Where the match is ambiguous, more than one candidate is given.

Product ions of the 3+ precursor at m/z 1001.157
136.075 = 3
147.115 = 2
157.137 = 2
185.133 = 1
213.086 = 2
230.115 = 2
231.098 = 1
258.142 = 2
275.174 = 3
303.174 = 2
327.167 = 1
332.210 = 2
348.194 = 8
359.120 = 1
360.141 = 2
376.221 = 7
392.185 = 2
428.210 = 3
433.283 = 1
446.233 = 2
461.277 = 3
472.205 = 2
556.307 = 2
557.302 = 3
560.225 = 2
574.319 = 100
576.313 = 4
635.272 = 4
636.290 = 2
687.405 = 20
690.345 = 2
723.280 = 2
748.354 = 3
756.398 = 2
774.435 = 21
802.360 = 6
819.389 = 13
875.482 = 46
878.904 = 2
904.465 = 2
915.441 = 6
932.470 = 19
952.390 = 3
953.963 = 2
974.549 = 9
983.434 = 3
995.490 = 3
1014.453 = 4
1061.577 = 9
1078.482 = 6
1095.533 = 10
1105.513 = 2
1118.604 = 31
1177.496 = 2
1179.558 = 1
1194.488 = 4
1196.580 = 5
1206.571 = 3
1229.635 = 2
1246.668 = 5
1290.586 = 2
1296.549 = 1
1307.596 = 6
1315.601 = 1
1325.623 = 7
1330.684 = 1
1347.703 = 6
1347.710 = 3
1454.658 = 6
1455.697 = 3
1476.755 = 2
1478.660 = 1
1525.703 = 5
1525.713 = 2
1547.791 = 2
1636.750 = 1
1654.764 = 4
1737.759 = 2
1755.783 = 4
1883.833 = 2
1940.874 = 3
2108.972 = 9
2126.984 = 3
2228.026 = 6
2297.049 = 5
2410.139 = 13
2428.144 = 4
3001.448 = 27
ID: AIYIDNEIYTEEAETQGSVTSLPTTQK
Match confidence: 0.99
Runners-up: -
Modified residues: none
Theoretical neutral mass: 3000.4452 Da
Share of listed intensity explained: 85%
Cleavages seen: 22 of 26
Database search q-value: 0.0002
Observed mass: 3000.449 Da
Peptide ends: one end was not made by the enzyme
Peak assignments:
m/z 136.075: Y immonium
m/z 147.115: y1
m/z 157.137: a2
m/z 213.086: int TE-H2O
m/z 230.115: int TQ
m/z 231.098: int TE
m/z 258.142: y2-NH3
m/z 275.174: y2
m/z 348.194: b3
m/z 359.120: int DNE
m/z 360.141: int TEE
m/z 376.221: y3
m/z 392.185: int YID
m/z 433.283: a4
m/z 461.277: b4
m/z 472.205: int IDNE
m/z 556.307: y5-H2O
m/z 574.319: y5
m/z 687.405: y6
m/z 690.345: b6
m/z 774.435: y7
m/z 802.360: b7-NH3
m/z 819.389: b7
m/z 875.482: y8
m/z 915.441: b8-NH3
m/z 932.470: b8
m/z 953.963: y18++
m/z 974.549: y9
m/z 995.490: precursor-NH3+++
m/z 1061.577: y10
m/z 1095.533: b9
m/z 1118.604: y11
m/z 1179.558: b10-NH3
m/z 1196.580: b10
m/z 1229.635: y12-NH3
m/z 1246.668: y12
m/z 1307.596: b11-H2O
m/z 1325.623: b11
m/z 1330.684: y13-NH3
m/z 1347.710: y13
m/z 1454.658: b12
m/z 1476.755: y14
m/z 1525.703: b13
m/z 1547.791: y15
m/z 1636.750: b14-H2O
m/z 1654.764: b14
m/z 1737.759: b15-H2O
m/z 1755.783: b15
m/z 1883.833: b16
m/z 1940.874: b17
m/z 2108.972: b19-H2O
m/z 2126.984: b19
m/z 2228.026: b20
m/z 2297.049: b21-H2O
m/z 2410.139: b22-H2O
m/z 2428.144: b22
m/z 3001.448: precursor

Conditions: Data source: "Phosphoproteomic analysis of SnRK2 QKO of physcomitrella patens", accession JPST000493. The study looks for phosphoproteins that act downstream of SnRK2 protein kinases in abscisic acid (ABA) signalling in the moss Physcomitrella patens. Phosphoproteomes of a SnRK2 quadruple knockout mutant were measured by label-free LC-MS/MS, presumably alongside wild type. Sample details: organism: Physcomitrella patens. The digest was prepared with trypsin. The instrument was TripleTOF 5600.